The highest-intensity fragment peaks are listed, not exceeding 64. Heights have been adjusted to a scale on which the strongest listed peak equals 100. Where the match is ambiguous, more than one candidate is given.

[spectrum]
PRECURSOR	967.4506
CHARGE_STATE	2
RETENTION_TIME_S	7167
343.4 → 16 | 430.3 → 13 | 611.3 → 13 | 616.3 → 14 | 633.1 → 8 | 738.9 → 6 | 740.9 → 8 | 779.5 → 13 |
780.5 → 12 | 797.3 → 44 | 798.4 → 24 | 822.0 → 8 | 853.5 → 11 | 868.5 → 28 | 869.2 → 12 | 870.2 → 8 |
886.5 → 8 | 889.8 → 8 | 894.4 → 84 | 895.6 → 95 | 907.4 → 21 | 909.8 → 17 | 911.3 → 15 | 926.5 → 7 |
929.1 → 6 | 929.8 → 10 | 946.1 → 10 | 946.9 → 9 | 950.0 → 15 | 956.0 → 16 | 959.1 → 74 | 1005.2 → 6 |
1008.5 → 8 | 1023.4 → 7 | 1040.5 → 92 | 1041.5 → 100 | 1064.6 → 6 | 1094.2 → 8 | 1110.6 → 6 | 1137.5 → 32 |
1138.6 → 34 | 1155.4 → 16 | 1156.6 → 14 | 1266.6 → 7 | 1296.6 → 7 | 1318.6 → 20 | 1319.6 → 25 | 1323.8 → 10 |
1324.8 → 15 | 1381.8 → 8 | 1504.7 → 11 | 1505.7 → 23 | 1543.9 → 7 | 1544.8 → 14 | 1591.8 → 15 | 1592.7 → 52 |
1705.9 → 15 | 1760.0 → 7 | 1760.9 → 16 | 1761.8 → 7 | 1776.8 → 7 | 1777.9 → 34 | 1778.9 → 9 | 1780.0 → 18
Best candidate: (+229.16)-LSWYDNEWGYSER
Confidence: confident
Mods: a TMT 6/10/11-plex tag on the N-terminus | Precursor mass error: +1.1 ppm | Intensity explained: 36% | Backbone bonds with an ion: 10 of 12 | Protein: Glyceraldehyde-3-phosphate dehydrogenase (GAPDH3, A0SNX1) | Species: Paratrimastix pyriformis | Precursor neutral mass: 1932.887 Da | Stretches of unproven order: G9-Y10, S11-E12
Ions assigned: y5+ (611.3), y6+ (797.3), y7+ (926.5), y8+ (1040.5), y9+ (1155.4), y10+ (1318.6), y11+ (1504.7), y12+ (1591.8), b1+ (343.4), b2+ (430.3), b3+ (616.3), b4+ (779.5), b5+ (894.4), b6+ (1008.5), b7+ (1137.5), b8+ (1323.8), b10+ (1543.9), b12+ (1760.0), y8-NH3+ (1023.4), y6+ isotope (798.4), y9+ isotope (1156.6)

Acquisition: Material from Paratrimastix pyriformis was analysed. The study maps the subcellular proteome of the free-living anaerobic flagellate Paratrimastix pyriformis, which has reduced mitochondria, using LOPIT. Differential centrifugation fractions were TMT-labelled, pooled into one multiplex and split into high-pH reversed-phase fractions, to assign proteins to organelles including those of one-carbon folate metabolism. Sample details: material: cells; tmt channels: differential centrifugation subcellular fractions (LOPIT). The sample was digested using trypsin. Spectra were acquired by CID fragmentation; the instrument was Orbitrap Fusion. Fragment tolerance: 0.5 m/z.